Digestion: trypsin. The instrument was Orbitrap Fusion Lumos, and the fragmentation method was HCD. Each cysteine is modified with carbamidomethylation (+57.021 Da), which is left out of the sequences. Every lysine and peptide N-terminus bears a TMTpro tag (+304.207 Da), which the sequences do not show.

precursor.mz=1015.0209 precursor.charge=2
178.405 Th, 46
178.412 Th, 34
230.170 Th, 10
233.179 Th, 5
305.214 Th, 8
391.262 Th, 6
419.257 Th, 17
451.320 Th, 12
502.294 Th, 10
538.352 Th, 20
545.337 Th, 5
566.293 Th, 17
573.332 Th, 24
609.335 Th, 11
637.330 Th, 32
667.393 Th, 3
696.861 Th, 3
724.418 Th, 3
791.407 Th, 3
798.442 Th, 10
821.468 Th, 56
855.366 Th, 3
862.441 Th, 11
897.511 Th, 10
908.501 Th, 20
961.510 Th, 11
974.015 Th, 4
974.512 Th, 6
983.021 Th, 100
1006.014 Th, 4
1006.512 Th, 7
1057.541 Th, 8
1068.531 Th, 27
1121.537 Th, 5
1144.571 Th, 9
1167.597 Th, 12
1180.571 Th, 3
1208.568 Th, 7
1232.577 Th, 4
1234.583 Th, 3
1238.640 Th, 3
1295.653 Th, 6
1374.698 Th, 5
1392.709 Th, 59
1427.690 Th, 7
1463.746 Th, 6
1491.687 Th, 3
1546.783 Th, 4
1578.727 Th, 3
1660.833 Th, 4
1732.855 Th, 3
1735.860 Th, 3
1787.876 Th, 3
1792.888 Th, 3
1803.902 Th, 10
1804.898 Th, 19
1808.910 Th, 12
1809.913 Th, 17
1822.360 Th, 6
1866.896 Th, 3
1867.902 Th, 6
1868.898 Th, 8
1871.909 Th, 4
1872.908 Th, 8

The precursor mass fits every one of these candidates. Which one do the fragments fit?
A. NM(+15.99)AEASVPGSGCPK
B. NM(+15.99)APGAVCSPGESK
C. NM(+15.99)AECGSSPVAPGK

Answer: B, NM(+15.99)APGAVCSPGESK. Matched ions (b and y): 9 for A, 23 for B and 8 for C.

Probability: 99%
Assigned peaks: 305.214 (tag ion), 391.262 (a1), 419.257 (b1), 451.320 (y1), 502.294 (b2-CH4SO), 538.352 (y2), 566.293 (b2), 573.332 (b3-CH4SO), 609.335 (a3), 637.330 (b3), 667.393 (y3), 696.861 (y11^2), 724.418 (y4), 791.407 (b5), 798.442 (b6-CH4SO), 821.468 (y5), 862.441 (b6), 897.511 (b7-CH4SO), 908.501 (y6), 961.510 (b7), 983.021 (parent-CH4SO^2), 1006.014 (parent-H2O^2), 1006.512 (parent-NH3^2), 1057.541 (b8-CH4SO), 1068.531 (y7), 1121.537 (b8), 1144.571 (b9-CH4SO), 1167.597 (y8), 1180.571 (a9), 1208.568 (b9), 1238.640 (y9), 1295.653 (y10), 1374.698 (y11-H2O), 1392.709 (y11), 1427.690 (b12-CH4SO), 1463.746 (y12), 1491.687 (b12), 1546.783 (y13-CH4SO), 1578.727 (b13)